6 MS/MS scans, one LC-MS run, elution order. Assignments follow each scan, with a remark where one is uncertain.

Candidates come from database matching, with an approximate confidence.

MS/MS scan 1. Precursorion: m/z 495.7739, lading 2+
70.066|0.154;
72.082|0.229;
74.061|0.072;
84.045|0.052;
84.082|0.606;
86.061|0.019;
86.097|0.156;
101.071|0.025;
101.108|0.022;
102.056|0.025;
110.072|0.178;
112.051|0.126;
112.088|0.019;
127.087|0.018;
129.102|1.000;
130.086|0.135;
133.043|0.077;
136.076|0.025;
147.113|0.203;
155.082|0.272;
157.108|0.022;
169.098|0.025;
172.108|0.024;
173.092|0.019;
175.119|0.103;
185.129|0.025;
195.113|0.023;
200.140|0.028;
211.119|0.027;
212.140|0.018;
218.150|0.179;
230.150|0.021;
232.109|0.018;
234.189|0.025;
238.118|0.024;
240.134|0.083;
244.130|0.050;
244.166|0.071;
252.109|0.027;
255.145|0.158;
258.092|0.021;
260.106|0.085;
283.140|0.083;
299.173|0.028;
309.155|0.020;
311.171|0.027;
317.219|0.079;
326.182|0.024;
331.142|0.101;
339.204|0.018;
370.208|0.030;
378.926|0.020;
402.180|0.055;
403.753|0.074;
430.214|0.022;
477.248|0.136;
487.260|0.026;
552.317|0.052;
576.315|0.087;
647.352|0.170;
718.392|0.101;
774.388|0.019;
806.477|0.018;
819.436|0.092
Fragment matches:
  147.113 y1 +K
  218.150 y2 +A
  317.219 y3 +V
  477.248 y4 +C[Carbamidomethyl]
  576.315 y5 +V
  647.352 y6 +A
  718.392 y7 +A
  819.436 y8 +T
  172.108 b1 +[Carbamyl]-K
  129.102 y1-H2O
  130.086 y1-NH3
  200.140 y2-H2O
  255.145 b2-H2O
  326.182 b3-H2O
  487.260 parent-NH3^2+
  244.130 int(TAA)
  331.142 int(AVC[Carbamidomethyl])
  402.180 int(AAVC[Carbamidomethyl])
  430.214 int(AVC[Carbamidomethyl]V)
  72.082 immonium V
  74.061 immonium T
  84.082 immonium K-NH3
  101.108 immonium K
  133.043 immonium C(cam)
Leading candidate: [Carbamyl]-KTAAVC[Carbamidomethyl]VAK
Conf.: confident

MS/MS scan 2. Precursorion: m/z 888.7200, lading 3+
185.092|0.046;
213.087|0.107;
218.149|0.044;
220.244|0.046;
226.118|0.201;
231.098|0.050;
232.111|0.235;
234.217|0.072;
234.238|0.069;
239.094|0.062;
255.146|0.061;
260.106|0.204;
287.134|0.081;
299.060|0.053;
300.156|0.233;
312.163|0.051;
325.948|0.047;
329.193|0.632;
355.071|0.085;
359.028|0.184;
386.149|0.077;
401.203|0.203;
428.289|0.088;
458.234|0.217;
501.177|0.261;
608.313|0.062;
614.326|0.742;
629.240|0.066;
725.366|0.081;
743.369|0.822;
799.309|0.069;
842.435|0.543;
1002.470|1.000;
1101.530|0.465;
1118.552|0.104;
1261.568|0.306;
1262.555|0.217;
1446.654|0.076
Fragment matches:
  329.193 y3 +GPR
  458.234 y4 +E
  614.326 y6 +GV
  743.369 y7 +E
  842.435 y8 +V
  1002.470 y9 +C[Carbamidomethyl]
  1101.530 y10 +V
  1261.568 y11 +C[Carbamidomethyl]
  1446.654 y13 +GQ
  300.156 b3 +GIE
  401.203 b4 +T
  255.146 y2-NH3
  312.163 y3-NH3
  725.366 y7-H2O
  213.087 int(ET-H2O)
  226.118 int(PQ)
  231.098 int(ET)
  232.111 int(C[Carbamidomethyl]V-CO)
  260.106 int(C[Carbamidomethyl]V)
  287.134 int(TGQ)
  386.149 int(PQC[Carbamidomethyl])
  501.177 int(PQC[Carbamidomethyl]D)
  629.240 int(PQC[Carbamidomethyl]DQ)
Leading candidate: GIETPQC[Carbamidomethyl]DQSTGQC[Carbamidomethyl]VC[Carbamidomethyl]VEGVEGPR via the M+1 peak
Conf.: likely

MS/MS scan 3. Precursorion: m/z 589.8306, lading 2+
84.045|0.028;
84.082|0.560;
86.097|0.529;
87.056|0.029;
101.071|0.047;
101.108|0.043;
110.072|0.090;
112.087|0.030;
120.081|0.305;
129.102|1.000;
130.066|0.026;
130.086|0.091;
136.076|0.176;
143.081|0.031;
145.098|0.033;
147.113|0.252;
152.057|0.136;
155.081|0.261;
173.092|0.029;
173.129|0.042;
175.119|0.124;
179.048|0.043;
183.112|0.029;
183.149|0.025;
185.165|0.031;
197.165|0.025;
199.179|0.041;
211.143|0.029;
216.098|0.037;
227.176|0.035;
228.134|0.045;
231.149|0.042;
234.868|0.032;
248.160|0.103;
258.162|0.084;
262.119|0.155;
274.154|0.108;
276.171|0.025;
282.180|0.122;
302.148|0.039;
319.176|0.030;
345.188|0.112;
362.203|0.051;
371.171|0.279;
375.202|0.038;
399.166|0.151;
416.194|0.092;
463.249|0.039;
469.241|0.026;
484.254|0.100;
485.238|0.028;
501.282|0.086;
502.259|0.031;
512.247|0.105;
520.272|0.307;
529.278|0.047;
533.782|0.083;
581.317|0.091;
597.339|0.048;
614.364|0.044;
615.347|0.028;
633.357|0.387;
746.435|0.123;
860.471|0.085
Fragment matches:
  147.113 y1 +K
  248.160 y2 +T
  362.203 y3 +N
  463.249 y4 +T
  520.272 y5 +G
  633.357 y6 +L
  746.435 y7 +I
  319.176 b2 +[Carbamyl]-KF
  129.102 y1-H2O
  130.086 y1-NH3
  502.259 y5-H2O
  615.347 y6-H2O
  302.148 b2-NH3
  416.194 b3-NH3
  529.278 b4-NH3
  581.317 parent-NH3^2+
  375.202 int(FNI)
  84.082 immonium K-NH3
  86.097 immonium L/I
  87.056 immonium N
  101.108 immonium K
  120.081 immonium F
Leading candidate: [Carbamyl]-KFNILGTNTK
Conf.: confident

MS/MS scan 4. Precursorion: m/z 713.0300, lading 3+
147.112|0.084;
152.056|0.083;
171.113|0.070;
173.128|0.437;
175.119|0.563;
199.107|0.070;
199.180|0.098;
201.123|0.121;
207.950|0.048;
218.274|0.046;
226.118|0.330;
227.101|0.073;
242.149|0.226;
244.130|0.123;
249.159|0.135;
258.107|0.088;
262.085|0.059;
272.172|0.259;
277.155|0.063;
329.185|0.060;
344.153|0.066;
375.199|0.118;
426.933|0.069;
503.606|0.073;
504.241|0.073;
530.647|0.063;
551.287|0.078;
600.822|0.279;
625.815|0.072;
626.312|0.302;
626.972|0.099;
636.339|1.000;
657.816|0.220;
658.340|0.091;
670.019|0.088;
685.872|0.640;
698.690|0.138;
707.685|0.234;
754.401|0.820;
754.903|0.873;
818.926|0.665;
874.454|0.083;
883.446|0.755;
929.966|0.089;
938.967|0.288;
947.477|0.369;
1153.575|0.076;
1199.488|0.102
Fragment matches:
  175.119 y1 +R
  375.199 y3 +AE
  504.241 y4 +E
  551.287 y9^2+
  600.822 y10^2+ +V
  636.339 y11^2+ +A
  685.872 y12^2+ +V
  754.401 y13^2+ +H
  818.926 y14^2+ +E
  883.446 y15^2+ +E
  947.477 y16^2+ +Q
  244.130 b2 +[Carbamyl]-SL
  938.967 y16-NH3^2+
  226.118 b2-H2O
  171.113 int(VA)
  242.149 int(LQ)
  258.107 int(QE)
  754.903 y13^2+ 13C
Leading candidate: [Carbamyl]-SLQEEHVAVAQLREEAER
Conf.: probable

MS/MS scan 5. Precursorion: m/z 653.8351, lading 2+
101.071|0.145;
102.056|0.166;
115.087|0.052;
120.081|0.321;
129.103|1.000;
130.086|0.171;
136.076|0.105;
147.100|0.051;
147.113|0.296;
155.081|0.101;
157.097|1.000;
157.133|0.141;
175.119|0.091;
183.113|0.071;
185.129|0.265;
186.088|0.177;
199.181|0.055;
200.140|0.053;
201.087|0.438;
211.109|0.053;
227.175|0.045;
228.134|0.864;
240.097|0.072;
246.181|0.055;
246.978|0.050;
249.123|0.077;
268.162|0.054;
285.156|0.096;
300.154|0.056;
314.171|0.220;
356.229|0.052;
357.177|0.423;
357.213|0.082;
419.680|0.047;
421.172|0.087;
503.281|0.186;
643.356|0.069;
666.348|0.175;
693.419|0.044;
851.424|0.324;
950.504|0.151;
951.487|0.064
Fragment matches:
  147.113 y1 +K
  246.181 y2 +V
  503.281 y4 +EQ
  666.348 y5 +Y
  851.424 y7 +GQ
  157.097 b1 +[Carbamyl]-L
  228.134 b2 +A
  357.177 b3 +E
  130.086 y1-NH3
  356.229 y3-H2O
  357.213 y3-NH3
  129.103 a1
  200.140 a2
  186.088 int(GQ)
  201.087 int(AE)
  285.156 int(VGQ)
  300.154 int(AEV)
  421.172 int(QYE)
  101.071 immonium Q
  102.056 immonium E
  136.076 immonium Y
Leading candidate: [Carbamyl]-LAEVGQYEQVK
Conf.: confident

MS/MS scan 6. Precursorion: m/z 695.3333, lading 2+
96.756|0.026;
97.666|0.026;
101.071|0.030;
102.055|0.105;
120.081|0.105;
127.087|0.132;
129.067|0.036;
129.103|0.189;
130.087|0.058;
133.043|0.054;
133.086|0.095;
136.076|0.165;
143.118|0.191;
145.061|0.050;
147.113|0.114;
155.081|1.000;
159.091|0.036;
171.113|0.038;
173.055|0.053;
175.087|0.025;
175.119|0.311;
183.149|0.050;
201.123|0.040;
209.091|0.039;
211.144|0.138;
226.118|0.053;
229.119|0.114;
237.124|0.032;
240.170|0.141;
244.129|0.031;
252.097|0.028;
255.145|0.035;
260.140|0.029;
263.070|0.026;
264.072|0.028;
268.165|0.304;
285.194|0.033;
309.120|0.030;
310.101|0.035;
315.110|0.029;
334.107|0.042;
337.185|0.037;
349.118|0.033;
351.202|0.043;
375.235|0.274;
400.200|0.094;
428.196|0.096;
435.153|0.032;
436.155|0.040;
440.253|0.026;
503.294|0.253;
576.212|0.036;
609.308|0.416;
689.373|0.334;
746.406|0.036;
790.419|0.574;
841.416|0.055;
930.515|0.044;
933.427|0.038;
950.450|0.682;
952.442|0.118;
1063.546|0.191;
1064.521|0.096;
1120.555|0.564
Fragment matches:
  175.119 y1 +R
  375.235 y3 +SL
  503.294 y4 +Q
  689.373 y5 +W
  790.419 y6 +T
  950.450 y7 +C[Carbamidomethyl]
  1120.555 y9 +GL
  609.308 y10^2+ +P
  173.055 b1 +[Carbamyl]-E
  933.427 y7-NH3
  252.097 b2-H2O
  309.120 b3-H2O
  145.061 a1
  127.087 int(PG-CO)
  143.118 int(GL-CO)
  155.081 int(PG)
  171.113 int(GL)
  201.123 int(SL)
  268.165 int(PGL)
  428.196 int(PGLC[Carbamidomethyl])
  101.071 immonium Q
  102.055 immonium E
  133.043 immonium C(cam)
  159.091 immonium W
Leading candidate: [Carbamyl]-EPGLC[Carbamidomethyl]TWQSLR
Conf.: confident

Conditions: The sample was prepared from Homo sapiens. Recorded for this sample: material: lung tissue; clinical group: lung squamous cell carcinoma tumor; method: label-free LC-MS/MS, Q Exactive, basic reversed-phase fractionation; fraction: bRPLC fraction 04. Protease: trypsin. Fragmentation mode: HCD.